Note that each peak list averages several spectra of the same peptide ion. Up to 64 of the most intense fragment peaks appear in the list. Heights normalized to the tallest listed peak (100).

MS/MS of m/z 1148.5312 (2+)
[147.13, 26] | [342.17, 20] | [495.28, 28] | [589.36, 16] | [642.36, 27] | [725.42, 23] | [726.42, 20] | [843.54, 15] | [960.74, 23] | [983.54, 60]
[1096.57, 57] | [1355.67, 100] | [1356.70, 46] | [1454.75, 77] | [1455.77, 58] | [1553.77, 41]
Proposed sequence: FPDPANTVVC(cam)VLDNFDGNSSK - highly likely, 90%
Explained intensity: 86%
Residues whose order the peaks leave open: F1-N6, C10-V11, D13-S20
Explained peaks: 147.13 -> y1, 983.54 -> y9, 1096.57 -> y10, 1355.67 -> y12, 1454.75 -> y13, 1553.77 -> y14, 642.36 -> b6, 342.17 -> b3-H2O, 725.42 -> b7-H2O, 589.36 -> y6-H2O or y11-H2O(2+), 1356.70 -> y12 13C, 1455.77 -> y13 13C

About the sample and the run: The specimen is from Zea mays. Fragmentation mode: HCD. Expect fragment mass errors of up to 0.5 m/z.